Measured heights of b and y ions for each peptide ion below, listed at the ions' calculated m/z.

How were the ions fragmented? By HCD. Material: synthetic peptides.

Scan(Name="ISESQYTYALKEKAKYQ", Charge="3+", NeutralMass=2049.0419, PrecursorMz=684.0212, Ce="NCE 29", ions=[(147.076, 44, "y1"), (201.123, 43, "b2"), (310.140, 16, "y2"), (330.166, 3, "b3"), (417.198, 3, "b4"), (438.235, 12, "y3"), (447.756, 3, "y7(2+)"), (509.272, 8, "y4"), (539.816, 3, "y9(2+)"), (545.257, 2, "b5"), (621.348, 9, "y10(2+)"), (637.367, 9, "y5"), (671.872, 21, "y11(2+)"), (753.404, 35, "y12(2+)"), (766.409, 11, "y6"), (771.396, 4, "b13(2+)"), (817.433, 16, "y13(2+)"), (860.949, 54, "y14(2+)"), (894.504, 13, "y7"), (925.470, 48, "y15(2+)"), (952.494, 4, "b16(2+)"), (968.986, 100, "y16(2+)"), (1007.588, 8, "y8"), (1078.625, 10, "y9"), (1241.689, 8, "y10"), (1342.737, 9, "y11"), (1505.800, 3, "y12")])

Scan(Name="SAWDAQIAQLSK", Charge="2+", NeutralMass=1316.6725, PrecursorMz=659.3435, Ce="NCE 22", ions=[(147.113, 8, "y1"), (159.076, 7, "b2"), (234.145, 15, "y2"), (345.156, 14, "b3"), (347.229, 13, "y3"), (429.756, 1, "y8(2+)"), (460.183, 12, "b4"), (475.287, 18, "y4"), (531.220, 11, "b5"), (546.325, 31, "y5"), (580.309, 100, "y10(2+)"), (615.828, 3, "y11(2+)"), (772.362, 12, "b7"), (787.467, 25, "y7"), (843.400, 8, "b8"), (858.504, 27, "y8"), (971.458, 5, "b9"), (973.531, 44, "y9"), (1084.542, 7, "b10"), (1159.611, 13, "y10"), (1171.574, 5, "b11")])

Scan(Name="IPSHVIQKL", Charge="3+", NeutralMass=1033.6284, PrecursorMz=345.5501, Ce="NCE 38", ions=[(132.102, 29, "y1"), (211.144, 3, "b2"), (260.197, 100, "y2"), (267.655, 2, "b5(2+)"), (369.237, 10, "y6(2+)"), (388.255, 20, "y3"), (412.753, 3, "y7(2+)"), (435.235, 9, "b4"), (461.279, 1, "y8(2+)"), (501.340, 11, "y4"), (534.303, 26, "b5"), (600.408, 7, "y5"), (737.467, 2, "y6"), (824.499, 2, "y7")])

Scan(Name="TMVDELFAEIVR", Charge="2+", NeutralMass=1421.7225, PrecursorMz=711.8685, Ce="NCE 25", ions=[(175.119, 10, "y1"), (233.095, 100, "b2"), (274.187, 10, "y2"), (332.164, 22, "b3"), (387.271, 12, "y3"), (447.191, 12, "b4"), (488.777, 1, "y8(2+)"), (516.314, 18, "y4"), (576.233, 17, "b5"), (587.351, 44, "y5"), (595.824, 6, "y10(2+)"), (689.317, 15, "b6"), (734.420, 86, "y6"), (836.386, 5, "b7"), (847.504, 43, "y7"), (907.423, 1, "b8"), (976.546, 26, "y8"), (1036.466, 3, "b9"), (1091.573, 88, "y9"), (1149.550, 2, "b10"), (1190.642, 87, "y10"), (1248.618, 1, "b11"), (1321.682, 1, "y11")])

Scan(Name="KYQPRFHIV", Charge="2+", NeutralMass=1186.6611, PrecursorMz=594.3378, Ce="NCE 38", ions=[(231.170, 13, "y2"), (292.166, 14, "b2"), (479.256, 33, "b7(2+)"), (768.452, 100, "y6"), (896.510, 63, "y7"), (957.505, 46, "b7"), (1059.573, 79, "y8")])

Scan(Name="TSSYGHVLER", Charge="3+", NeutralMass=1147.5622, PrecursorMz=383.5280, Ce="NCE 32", ions=[(175.119, 45, "y1"), (189.087, 15, "b2"), (304.162, 16, "y2"), (327.190, 58, "y5(2+)"), (355.701, 47, "y6(2+)"), (417.246, 76, "y3"), (437.233, 23, "y7(2+)"), (480.749, 17, "y8(2+)"), (496.204, 3, "b5"), (516.314, 100, "y4"), (524.265, 8, "y9(2+)"), (653.373, 26, "y5"), (710.394, 81, "y6"), (873.458, 12, "y7"), (960.490, 1, "y8")])

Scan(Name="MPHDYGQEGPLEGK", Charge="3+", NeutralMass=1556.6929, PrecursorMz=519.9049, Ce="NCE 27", ions=[(147.113, 3, "y1"), (204.134, 31, "y2"), (229.101, 1, "b2"), (272.160, 33, "y5(2+)"), (300.671, 23, "y6(2+)"), (322.628, 2, "b5(2+)"), (333.177, 25, "y3"), (351.139, 3, "b6(2+)"), (365.193, 1, "y7(2+)"), (366.159, 4, "b3"), (415.169, 17, "b7(2+)"), (429.222, 3, "y8(2+)"), (446.261, 15, "y4"), (479.690, 12, "b8(2+)"), (481.186, 12, "b4"), (543.314, 63, "y5"), (556.727, 2, "b10(2+)"), (600.335, 100, "y6"), (613.269, 1, "b11(2+)"), (644.250, 12, "b5"), (665.307, 5, "y12(2+)"), (701.271, 24, "b6"), (706.301, 1, "b13(2+)"), (713.833, 22, "y13(2+)"), (729.378, 55, "y7"), (829.330, 32, "b7"), (857.436, 2, "y8"), (914.458, 2, "y9"), (958.372, 8, "b8"), (1015.394, 7, "b9"), (1192.548, 1, "y11")])

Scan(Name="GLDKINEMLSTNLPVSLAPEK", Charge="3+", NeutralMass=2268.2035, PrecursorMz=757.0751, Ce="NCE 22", ions=[(147.113, 2, "y1"), (171.113, 1, "b2"), (276.155, 1, "y2"), (286.140, 1, "b3"), (373.208, 26, "y3"), (385.706, 1, "b7(2+)"), (414.235, 2, "b4"), (420.745, 40, "y8(2+)"), (444.245, 12, "y4"), (451.226, 4, "b8(2+)"), (477.287, 5, "y9(2+)"), (507.768, 9, "b9(2+)"), (527.319, 2, "b5"), (551.284, 7, "b10(2+)"), (557.329, 3, "y5"), (584.832, 3, "y11(2+)"), (601.808, 1, "b11(2+)"), (628.348, 3, "y12(2+)"), (644.361, 8, "y6"), (658.829, 15, "b12(2+)"), (715.371, 50, "b13(2+)"), (743.430, 5, "y7"), (750.411, 1, "y14(2+)"), (770.404, 9, "b7"), (840.483, 100, "y8"), (856.948, 1, "b16(2+)"), (901.445, 12, "b8"), (913.490, 2, "b17(2+)"), (949.009, 3, "b18(2+)"), (953.567, 9, "y9"), (1014.529, 11, "b9"), (1067.609, 9, "y10"), (1101.561, 3, "b10"), (1168.657, 3, "y11"), (1202.609, 2, "b11"), (1255.689, 5, "y12"), (1316.651, 5, "b12"), (1429.736, 6, "b13")])